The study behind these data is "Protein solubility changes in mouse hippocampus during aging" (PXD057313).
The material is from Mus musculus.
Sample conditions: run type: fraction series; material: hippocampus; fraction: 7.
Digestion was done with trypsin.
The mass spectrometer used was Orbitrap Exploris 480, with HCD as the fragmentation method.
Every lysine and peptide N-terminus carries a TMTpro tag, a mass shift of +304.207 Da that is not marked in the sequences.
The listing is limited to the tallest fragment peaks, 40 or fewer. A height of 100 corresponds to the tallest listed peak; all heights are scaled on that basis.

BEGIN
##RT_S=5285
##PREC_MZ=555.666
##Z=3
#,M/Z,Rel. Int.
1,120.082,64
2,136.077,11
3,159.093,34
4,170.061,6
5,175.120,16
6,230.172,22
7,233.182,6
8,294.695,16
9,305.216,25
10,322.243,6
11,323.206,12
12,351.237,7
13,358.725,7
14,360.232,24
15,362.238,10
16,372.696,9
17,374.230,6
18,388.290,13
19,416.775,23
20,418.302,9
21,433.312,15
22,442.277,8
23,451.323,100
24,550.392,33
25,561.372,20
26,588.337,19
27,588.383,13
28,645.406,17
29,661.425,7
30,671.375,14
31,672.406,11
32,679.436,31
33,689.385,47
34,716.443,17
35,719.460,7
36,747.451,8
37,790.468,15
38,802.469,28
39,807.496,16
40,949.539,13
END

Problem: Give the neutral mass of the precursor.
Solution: Take the m/z, subtract 1.00728, multiply what remains by 3, and you get 1663.976 Da.

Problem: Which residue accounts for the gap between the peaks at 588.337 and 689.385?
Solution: Gap of 101.048 observed, consistent with residue mass 101.048 for threonine (T).

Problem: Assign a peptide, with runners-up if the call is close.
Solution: GPETLFAGHK [probable]

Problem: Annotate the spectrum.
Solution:
120.082 Imm-F
294.695 y(2)(2+)
305.216 tag ion
323.206 y(3)(2+)
358.725 y(4)(2+)
362.238 b(1)
433.312 y(1)-18
451.323 y(1)
588.337 b(3)
588.383 y(2)
645.406 y(3)
671.375 b(4)-18
689.385 b(4)
716.443 y(4)
802.469 b(5)
949.539 b(6)

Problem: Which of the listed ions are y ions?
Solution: y1, y2, y3 and y4.

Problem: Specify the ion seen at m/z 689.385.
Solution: Identity of m/z 689.385: b(4) - the first 4 residues (GPET), charge 1+.

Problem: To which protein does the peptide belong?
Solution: Neurexin-2 (Nrxn2, E9Q7X7), residues 808 to 817 (shared; other genes: 1).

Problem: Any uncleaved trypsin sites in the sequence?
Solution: No site was missed.